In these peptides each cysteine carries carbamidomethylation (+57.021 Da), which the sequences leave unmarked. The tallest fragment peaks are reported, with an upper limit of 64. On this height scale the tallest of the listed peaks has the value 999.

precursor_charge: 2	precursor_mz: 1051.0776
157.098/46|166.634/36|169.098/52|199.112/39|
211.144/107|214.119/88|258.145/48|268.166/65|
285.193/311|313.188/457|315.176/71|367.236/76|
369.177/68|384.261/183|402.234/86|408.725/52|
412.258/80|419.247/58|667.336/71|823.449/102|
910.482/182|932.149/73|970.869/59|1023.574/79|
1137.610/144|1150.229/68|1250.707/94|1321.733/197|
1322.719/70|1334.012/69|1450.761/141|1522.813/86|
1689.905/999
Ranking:
1) GVGVVPAAEALNLSFTGVMLR - 0.99
Modifications: none; Molecular formula: C94H157N25O27S; Calculated monoisotopic mass: 2100.1401 Da; Intensity explained: 80%; Precursor neutral mass: 2100.141 Da
Marked peaks: 157.10 is b2 | 169.10 is int(PA) | 214.12 is b3 | 258.15 is int(TGV) | 268.17 is int(VPA) | 285.19 is a4 | 313.19 is b4 | 367.24 is int(VVPA) | 369.18 is int(PAAE) | 384.26 is a5 | 412.26 is b5 | 419.25 is y3 | 823.45 is y7 | 910.48 is y8 | 1023.57 is y9 | 1137.61 is y10 | 1250.71 is y11 | 1321.73 is y12 | 1450.76 is y13 | 1689.91 is y16

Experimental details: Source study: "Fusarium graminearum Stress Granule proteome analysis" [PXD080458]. Sample origin: Fusarium graminearum. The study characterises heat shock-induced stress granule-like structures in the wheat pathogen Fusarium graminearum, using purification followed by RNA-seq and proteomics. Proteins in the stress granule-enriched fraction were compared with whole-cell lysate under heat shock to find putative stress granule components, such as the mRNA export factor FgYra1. Recorded for this sample: extract: stress granule-enriched fraction. The digest was prepared with trypsin. Data were collected on Q Exactive.